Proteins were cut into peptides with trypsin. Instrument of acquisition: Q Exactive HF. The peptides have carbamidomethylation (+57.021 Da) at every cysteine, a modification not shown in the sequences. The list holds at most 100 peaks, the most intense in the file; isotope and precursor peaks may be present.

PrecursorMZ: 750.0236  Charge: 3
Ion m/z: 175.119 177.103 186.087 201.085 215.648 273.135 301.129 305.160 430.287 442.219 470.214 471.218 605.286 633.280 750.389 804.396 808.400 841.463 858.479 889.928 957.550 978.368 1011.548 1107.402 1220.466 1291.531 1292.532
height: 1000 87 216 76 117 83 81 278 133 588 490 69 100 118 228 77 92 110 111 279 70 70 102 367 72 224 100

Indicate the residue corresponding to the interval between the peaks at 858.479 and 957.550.
The residue matching the gap of 99.071 is valine (V), residue mass 99.068.

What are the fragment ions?
175.119 = y1, 186.087 = b3, 201.085 = internal-AE, 215.648 = y3(2+), 273.135 = internal-HY-CO, 301.129 = internal-HY, 430.287 = y3, 442.219 = a5, 470.214 = b5, 471.218 = b5 M+1, 605.286 = a6, 633.280 = b6, 808.400 = y14(2+), 841.463 = y7-NH3, 858.479 = y7, 889.928 = y15(2+), 957.550 = y8, 978.368 = b9, 1011.548 = y9-NH3, 1107.402 = b10, 1291.531 = b12, 1292.532 = b12 M+1

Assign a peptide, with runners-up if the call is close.
AGGFHYDDDELAVAELDVRR
Reliability: 99%
Close rivals: none close

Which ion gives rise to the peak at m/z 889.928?
m/z 889.928 is y15(2+): the last 15 residues (YDDDELAVAELDVRR), charge 2+.

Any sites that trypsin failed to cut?
Uncut after R19; total 1.